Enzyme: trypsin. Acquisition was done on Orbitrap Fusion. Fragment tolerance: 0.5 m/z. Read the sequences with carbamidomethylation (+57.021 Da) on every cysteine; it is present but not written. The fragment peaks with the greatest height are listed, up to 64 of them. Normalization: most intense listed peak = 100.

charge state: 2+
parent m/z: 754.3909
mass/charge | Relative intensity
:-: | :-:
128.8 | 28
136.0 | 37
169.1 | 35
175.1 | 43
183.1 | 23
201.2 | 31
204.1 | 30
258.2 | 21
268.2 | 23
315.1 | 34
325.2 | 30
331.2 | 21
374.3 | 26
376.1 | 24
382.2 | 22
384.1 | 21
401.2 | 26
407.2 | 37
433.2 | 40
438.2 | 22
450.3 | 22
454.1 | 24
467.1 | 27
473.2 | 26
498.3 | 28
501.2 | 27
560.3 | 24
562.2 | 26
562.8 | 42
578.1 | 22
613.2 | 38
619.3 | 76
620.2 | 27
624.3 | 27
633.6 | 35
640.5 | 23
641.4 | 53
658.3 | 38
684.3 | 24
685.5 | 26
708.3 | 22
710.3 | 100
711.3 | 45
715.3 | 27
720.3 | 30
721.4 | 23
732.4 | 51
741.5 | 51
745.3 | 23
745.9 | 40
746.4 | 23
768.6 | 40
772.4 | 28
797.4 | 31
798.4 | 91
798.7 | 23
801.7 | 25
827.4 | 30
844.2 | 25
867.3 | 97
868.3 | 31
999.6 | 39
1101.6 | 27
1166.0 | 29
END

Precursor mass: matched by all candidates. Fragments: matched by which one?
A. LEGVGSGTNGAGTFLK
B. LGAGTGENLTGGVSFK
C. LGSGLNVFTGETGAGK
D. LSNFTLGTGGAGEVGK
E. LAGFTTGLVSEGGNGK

C, i.e. LGSGLNVFTGETGAGK.

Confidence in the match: confident
Peak identities:
- 204.1: y2
- 258.2: b3
- 315.1: b4
- 433.2: y5
- 562.2: y6
- 619.3: y7
- 620.2: y7 M+1
- 624.3: b7-NH3
- 641.4: b7
- 720.3: y8
- 745.3: p-H2O++
- 867.3: y9
- 868.3: y9 M+1